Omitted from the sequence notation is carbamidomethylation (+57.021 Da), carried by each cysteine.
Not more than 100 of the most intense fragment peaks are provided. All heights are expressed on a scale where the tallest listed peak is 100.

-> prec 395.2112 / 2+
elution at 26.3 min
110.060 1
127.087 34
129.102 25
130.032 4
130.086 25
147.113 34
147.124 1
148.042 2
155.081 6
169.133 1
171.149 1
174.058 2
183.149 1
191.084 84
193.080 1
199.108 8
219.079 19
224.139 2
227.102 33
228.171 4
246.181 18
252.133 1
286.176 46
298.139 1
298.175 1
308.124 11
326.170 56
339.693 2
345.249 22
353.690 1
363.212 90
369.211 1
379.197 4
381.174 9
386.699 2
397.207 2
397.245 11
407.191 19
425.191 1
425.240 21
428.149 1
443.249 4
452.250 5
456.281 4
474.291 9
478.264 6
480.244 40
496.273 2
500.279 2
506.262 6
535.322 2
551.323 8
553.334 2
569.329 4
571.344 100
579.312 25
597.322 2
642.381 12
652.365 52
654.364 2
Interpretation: M[+15.9949]APEVVK, 99%
Elemental formula: C34H60N8O11S
Precursor error: -3.0 ppm
Matched intensity: 78%
Cleavages seen: 6 of 6
Order taken from the database: none
Matched peaks:
mz,ion
147.113,y1
246.181,y2
345.249,y3
474.291,y4
571.344,y5
286.176,y5++
642.381,y6
219.079,b2
129.102,y1-H2O
130.086,y1-NH3
228.171,y2-H2O
456.281,y4-H2O
553.334,y5-H2O
155.081,b2-CH4SO
252.133,b3-CH4SO
381.174,b4-CH4SO
480.244,b5-CH4SO
579.312,b6-CH4SO
191.084,a2
363.212,parent-CH4SO++
386.699,parent-NH3++
199.108,internal-PE-CO
227.102,internal-PE
298.139,internal-APE
326.170,internal-PEV
397.207,internal-APEV
425.240,internal-PEVV

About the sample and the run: Origin (species): Homo sapiens. Fragmented using HCD.